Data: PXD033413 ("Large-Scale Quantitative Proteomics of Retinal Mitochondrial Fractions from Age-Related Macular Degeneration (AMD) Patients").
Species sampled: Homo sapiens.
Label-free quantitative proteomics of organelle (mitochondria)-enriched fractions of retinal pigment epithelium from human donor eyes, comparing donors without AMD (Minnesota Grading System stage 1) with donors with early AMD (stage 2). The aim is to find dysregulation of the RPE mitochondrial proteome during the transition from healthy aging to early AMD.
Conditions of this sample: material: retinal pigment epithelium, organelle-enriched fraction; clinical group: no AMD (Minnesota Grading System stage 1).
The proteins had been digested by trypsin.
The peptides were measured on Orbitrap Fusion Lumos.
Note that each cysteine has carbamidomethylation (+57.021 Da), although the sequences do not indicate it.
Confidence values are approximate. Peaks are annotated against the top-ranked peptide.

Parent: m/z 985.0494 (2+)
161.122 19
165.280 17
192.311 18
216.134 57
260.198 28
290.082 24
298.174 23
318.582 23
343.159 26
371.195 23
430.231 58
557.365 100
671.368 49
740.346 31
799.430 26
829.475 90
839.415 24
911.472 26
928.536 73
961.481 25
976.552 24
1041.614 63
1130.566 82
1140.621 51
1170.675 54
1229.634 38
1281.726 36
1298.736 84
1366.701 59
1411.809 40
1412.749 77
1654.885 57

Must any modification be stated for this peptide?
Negative.

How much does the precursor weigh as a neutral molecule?
(m/z − 1.00728) × 2 = 1968.084 Da.

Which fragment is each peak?
260.198  y2
557.365  y5
829.475  y8
928.536  y9
1041.614  y10
1170.675  y11
1298.736  y12
1411.809  y13
1654.885  y15
216.134  b2
430.231  b4
671.368  b6
799.430  b7
1140.621  b10
1412.749  b13
1281.726  y12-NH3
298.174  b3-NH3
976.552  parent-NH3²⁺
343.159  internal VDQ

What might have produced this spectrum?
SKVDQIQEIVTGNPTVIK (99%)

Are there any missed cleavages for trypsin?
The peptide has 1, after K2.

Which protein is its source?
Ras GTPase-activating-like protein IQGAP1 (IQGAP1, P46940), residues 1036 to 1053.

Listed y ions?
y2, y5, y8, y9, y10, y11, y12, y13 and y15.